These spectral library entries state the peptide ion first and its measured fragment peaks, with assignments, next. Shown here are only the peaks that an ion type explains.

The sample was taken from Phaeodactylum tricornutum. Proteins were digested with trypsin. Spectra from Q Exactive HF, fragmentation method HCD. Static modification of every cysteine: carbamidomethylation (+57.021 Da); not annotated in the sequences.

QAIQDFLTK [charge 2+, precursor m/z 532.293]
101.071 : 315 = a1
120.081 : 872 = imm. F
129.102 : 860 = y1-H2O
130.086 : 636 = y1-NH3
147.113 : 925 = y1
172.108 : 431 = a2
182.093 : 571 = b2-H2O
183.077 : 225 = b2-NH3
200.103 : 285 = b2
230.150 : 246 = y2-H2O
248.161 : 999 = y2
295.176 : 151 = b3-H2O
296.160 : 155 = b3-NH3
357.178 : 303 = int(IQD)
361.244 : 358 = y3
391.161 : 322 = int(QDF)
423.232 : 201 = b4-H2O
504.243 : 185 = int(IQDF)
508.315 : 302 = y4
538.262 : 743 = b5-H2O
623.342 : 360 = y5
685.328 : 482 = b6-H2O
733.383 : 161 = y6-H2O
734.373 : 460 = y6-NH3
751.397 : 371 = y6
798.413 : 170 = b7-H2O
864.477 : 208 = y7
How sure: almost certain

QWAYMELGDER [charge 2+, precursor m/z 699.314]
101.072 : 70 = a1
102.056 : 107 = imm. E
136.076 : 999 = imm. Y
158.093 : 112 = y1-NH3
159.092 : 101 = imm. W
175.119 : 782 = y1
287.151 : 98 = a2
297.134 : 253 = b2-H2O
298.116 : 201 = b2-NH3
304.162 : 758 = y2
368.174 : 228 = b3-H2O
369.155 : 110 = b3-NH3
476.212 : 92 = y4
532.222 : 65 = b4-NH3
589.294 : 221 = y5
718.333 : 235 = y6
849.382 : 361 = y7
1012.440 : 279 = y8
1083.476 : 334 = y9
How sure: almost certain

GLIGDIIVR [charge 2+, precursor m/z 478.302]
112.087 : 62 = imm. R-NH3
143.118 : 608 = a2
158.092 : 191 = y1-NH3
171.113 : 158 = b2
175.119 : 757 = y1
286.139 : 174 = int(IGD)
500.356 : 335 = y4
615.381 : 66 = y5
672.403 : 999 = y6
785.483 : 237 = y7
How sure: almost certain